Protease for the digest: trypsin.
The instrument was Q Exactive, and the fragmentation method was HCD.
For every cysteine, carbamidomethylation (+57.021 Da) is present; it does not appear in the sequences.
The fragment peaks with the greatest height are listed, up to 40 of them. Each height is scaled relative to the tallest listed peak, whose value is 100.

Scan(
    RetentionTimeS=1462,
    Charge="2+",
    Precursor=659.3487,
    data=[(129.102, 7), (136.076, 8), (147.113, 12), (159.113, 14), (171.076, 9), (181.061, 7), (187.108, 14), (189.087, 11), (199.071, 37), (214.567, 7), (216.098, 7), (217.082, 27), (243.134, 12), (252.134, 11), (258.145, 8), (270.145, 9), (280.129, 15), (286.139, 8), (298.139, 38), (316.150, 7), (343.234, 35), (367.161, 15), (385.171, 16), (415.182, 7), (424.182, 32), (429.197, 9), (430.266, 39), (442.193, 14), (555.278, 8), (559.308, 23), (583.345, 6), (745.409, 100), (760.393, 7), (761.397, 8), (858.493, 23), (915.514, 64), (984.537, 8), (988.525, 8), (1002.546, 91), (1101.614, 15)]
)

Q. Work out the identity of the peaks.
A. y1 147.113, y3 343.234, y4 430.266, y5 559.308, y7 745.409, y8 858.493, y9 915.514, y10 1002.546, y11 1101.614, b2 217.082, b3 316.150, y1-H2O 129.102, y10-H2O 984.537, b2-H2O 199.071, b3-H2O 298.139, b4-H2O 385.171, b5-H2O 442.193, b6-H2O 555.278, a2 189.087, internal SV-CO 159.113, internal SV 187.108, internal SGL 258.145

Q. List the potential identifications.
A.
- ESVSGLSVESPVK, 0.99

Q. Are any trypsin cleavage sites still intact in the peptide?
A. No missed cleavages.

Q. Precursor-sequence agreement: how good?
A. The computed m/z is 659.3485; the error is therefore +0.4 ppm.

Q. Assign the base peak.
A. m/z 745.409 = y7; the last 7 residues (SVESPVK), charge 1+.